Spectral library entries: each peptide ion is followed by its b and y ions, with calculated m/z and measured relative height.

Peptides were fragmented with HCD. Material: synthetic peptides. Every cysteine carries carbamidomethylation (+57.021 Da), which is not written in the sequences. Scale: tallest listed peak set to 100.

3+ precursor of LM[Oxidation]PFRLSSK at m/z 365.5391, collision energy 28
[147.113, 12.0] y1
[234.145, 5.0] y2
[261.127, 7.0] b2
[321.177, 3.0] y3
[369.219, 3.0] y6^2
[417.745, 100.0] y7^2
[434.261, 2.0] y4
[491.263, 11.0] y8^2
[590.362, 7.0] y5
[737.430, 20.0] y6
[834.483, 3.0] y7

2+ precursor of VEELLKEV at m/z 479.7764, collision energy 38
[118.086, 12.0] y1
[229.118, 100.0] b2
[247.129, 4.0] y2
[358.161, 23.0] b3
[375.224, 71.0] y3
[471.245, 4.0] b4
[488.308, 17.0] y4
[601.392, 5.0] y5
[712.424, 5.0] b6
[730.435, 6.0] y6
[841.467, 5.0] b7
[859.477, 4.0] y7

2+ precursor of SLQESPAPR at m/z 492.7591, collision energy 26
[175.119, 2.0] y1
[201.123, 48.5] b2
[220.634, 16.2] y4^2
[264.150, 11.1] y5^2
[272.172, 19.2] y2
[329.182, 22.2] b3
[343.209, 7.1] y3
[392.701, 47.5] y7^2
[440.262, 84.9] y4
[449.243, 6.1] y8^2
[458.225, 12.1] b4
[527.294, 77.8] y5
[545.257, 6.1] b5
[656.336, 100.0] y6
[784.395, 90.9] y7

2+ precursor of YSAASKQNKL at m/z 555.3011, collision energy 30
[132.102, 6.0] y1
[251.103, 98.0] b2
[260.197, 14.0] y2
[322.140, 36.0] b3
[374.240, 18.0] y3
[394.735, 17.0] y7^2
[430.253, 95.0] y8^2
[473.769, 100.0] y9^2
[489.754, 31.0] b9^2
[502.298, 16.0] y4
[630.393, 27.0] y5
[717.425, 62.0] y6
[788.462, 69.0] y7
[850.405, 16.0] b8
[859.500, 92.0] y8
[946.532, 45.0] y9

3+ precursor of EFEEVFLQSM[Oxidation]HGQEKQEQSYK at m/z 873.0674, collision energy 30
[277.118, 25.5] b2
[397.208, 14.6] y3
[406.161, 16.4] b3
[525.267, 7.3] y4
[535.203, 18.2] b4
[634.272, 7.3] b5
[654.309, 5.5] y5
[754.844, 5.5] y12^2
[782.368, 5.5] y6
[798.360, 30.9] y13^2
[854.370, 7.3] b14^2
[862.389, 27.3] y14^2
[918.931, 41.8] y15^2
[992.465, 100.0] y16^2
[1039.505, 5.5] y8
[1041.999, 32.7] y17^2
[1106.521, 30.9] y18^2
[1171.042, 18.2] y19^2
[1224.585, 7.3] y10
[1361.644, 7.3] y11

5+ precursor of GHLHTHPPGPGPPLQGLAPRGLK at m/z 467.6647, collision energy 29
[147.113, 5.0] y1
[195.088, 8.0] b2
[285.690, 2.0] y5^2
[308.172, 5.0] b3
[321.208, 2.0] y6^2
[363.518, 4.0] b11^3
[383.908, 1.0] y11^3
[390.699, 1.0] b7^2
[406.261, 6.0] y8^2
[416.259, 3.0] y12^3
[439.225, 1.0] b8^2
[445.231, 2.0] b4
[467.736, 22.0] b9^2
[470.290, 9.0] y9^2
[526.832, 4.0] y10^2
[544.773, 100.0] b11^2
[546.278, 6.0] b5
[570.372, 13.0] y5
[575.359, 16.0] y11^2
[593.299, 3.0] b12^2
[623.885, 3.0] y12^2
[641.409, 10.0] y6
[683.337, 8.0] b6
[698.368, 1.0] b14^2
[754.493, 3.0] y7
[811.515, 13.0] y8
[939.573, 5.0] y9
[1052.657, 1.0] y10

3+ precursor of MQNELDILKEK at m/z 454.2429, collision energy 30
[147.113, 24.7] y1
[259.171, 6.5] y4^2
[260.106, 50.6] b2
[276.155, 42.8] y2
[315.713, 26.0] y5^2
[373.226, 13.0] y6^2
[374.149, 13.0] b3
[404.250, 61.0] y3
[429.768, 13.0] y7^2
[494.290, 13.0] y8^2
[503.192, 37.7] b4
[517.334, 100.0] y4
[551.311, 59.7] y9^2
[615.340, 18.2] y10^2
[616.276, 2.6] b5
[630.419, 54.5] y5
[731.303, 16.9] b6
[745.445, 96.1] y6
[858.529, 63.6] y7
[987.572, 18.2] y8
[1101.615, 3.9] y9